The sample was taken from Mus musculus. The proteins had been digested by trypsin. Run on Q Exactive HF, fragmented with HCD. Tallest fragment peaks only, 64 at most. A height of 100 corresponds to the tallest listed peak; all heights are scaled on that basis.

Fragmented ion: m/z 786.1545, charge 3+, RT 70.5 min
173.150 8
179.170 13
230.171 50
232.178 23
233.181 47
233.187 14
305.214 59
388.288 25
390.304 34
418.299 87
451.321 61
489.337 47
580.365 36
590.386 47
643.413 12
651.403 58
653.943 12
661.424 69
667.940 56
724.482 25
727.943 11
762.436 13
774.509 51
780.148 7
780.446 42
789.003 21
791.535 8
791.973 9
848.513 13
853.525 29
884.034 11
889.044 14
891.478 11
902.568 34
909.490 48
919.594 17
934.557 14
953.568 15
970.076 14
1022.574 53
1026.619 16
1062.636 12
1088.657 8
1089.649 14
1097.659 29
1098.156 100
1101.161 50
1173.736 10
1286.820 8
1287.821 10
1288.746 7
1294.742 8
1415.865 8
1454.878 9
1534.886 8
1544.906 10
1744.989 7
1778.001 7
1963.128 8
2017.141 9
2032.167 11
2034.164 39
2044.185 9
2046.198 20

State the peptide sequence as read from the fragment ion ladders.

From precursor m/z 786.1545 and charge 3+, the neutral mass comes to 2355.442 Da.

Stepping through the y ions from the C-terminus, beginning from water plus a proton (19.018):
y1 451.321: +432.303 = K(+304.21)
y2 580.365: +129.044 = E
y3 651.403: +71.038 = A
y4 780.446: +129.043 = E
y5 909.490: +129.044 = E
y6 1022.574: +113.084 = L/I
y7 1454.878: +432.304 = K(+304.21)
From the last y ion to the whole peptide (MH+): 901.57 = an unread stretch

The b-ion series, read from the N-terminus, with a start of 1.007 (one proton):
b1 418.299: +417.292 = L/I with the terminal +304.21
b2 489.337: +71.038 = A
b3 590.386: +101.049 = T
b4 661.424: +71.038 = A
b5 774.509: +113.085 = L/I
b6 902.568: +128.059 = Q

Matched to [+304.2071]-LATALQK[+304.2071]LEEAEK[+304.2071], 2355.419 Da calc. Note that the steps do not separate L from I.

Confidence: 0.99
Peak annotations: whole tag = 305.214 | a1 = 390.304 | b1 = 418.299 | y1 = 451.321 | b2 = 489.337 | y2 = 580.365 | b3 = 590.386 | b4-H2O = 643.413 | y3 = 651.403 | b4 = 661.424 | b7++ = 667.940 | b8++ = 724.482 | y7++ = 727.943 | y4-H2O = 762.436 | b5 = 774.509 | prec-H2O+++ = 780.148 | y4 = 780.446 | b9++ = 789.003 | y8++ = 791.973 | y9++ = 848.513 | b10++ = 853.525 | y10++ = 884.034 | b11++ = 889.044 | y5-H2O = 891.478 | b6 = 902.568 | y5 = 909.490 | y11++ = 934.557 | b12++ = 953.568 | y12++ = 970.076 | y6 = 1022.574 | y7 = 1454.878